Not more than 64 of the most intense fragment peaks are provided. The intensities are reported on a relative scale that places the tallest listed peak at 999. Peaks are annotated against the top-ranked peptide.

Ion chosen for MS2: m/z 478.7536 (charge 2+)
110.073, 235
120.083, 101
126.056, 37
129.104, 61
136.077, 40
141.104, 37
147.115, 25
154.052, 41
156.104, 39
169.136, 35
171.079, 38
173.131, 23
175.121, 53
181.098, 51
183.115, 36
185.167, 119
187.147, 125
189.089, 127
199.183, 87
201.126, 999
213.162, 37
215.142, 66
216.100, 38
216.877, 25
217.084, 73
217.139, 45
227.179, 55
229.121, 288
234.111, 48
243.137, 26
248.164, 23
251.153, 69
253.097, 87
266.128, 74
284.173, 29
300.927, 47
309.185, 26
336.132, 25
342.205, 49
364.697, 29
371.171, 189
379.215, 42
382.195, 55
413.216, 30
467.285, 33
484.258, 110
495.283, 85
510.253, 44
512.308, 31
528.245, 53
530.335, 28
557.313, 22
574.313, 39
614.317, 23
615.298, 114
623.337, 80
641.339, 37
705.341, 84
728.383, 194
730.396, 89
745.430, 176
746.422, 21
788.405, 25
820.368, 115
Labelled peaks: 234.111 [y2], 371.171 [y3], 484.258 [y4], 615.298 [y5], 728.383 [y6], 364.697 [y6++], 229.121 [b2], 342.205 [b3], 216.100 [y2-H2O], 217.084 [y2-NH3], 201.126 [a2], 199.183 [internal-IL-CO], 227.179 [internal-IL], 251.153 [internal-LH], 266.128 [internal-HQ], 379.215 [internal-LHQ], 382.195 [internal-MLH], 495.283 [internal-LMLH], 510.253 [internal-MLHQ], 110.073 [imm H]
What it could be:
#1 DILMLHQS [very high, 98%]
Modifications: none
Elemental formula: C41H69N11O13S
Calculated mass: 955.4797 Da
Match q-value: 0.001

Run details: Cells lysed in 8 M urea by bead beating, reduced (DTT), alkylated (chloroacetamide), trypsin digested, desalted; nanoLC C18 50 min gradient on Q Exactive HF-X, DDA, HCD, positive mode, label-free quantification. Proteolytic enzyme: trypsin. Measured on Q Exactive HF-X (HCD).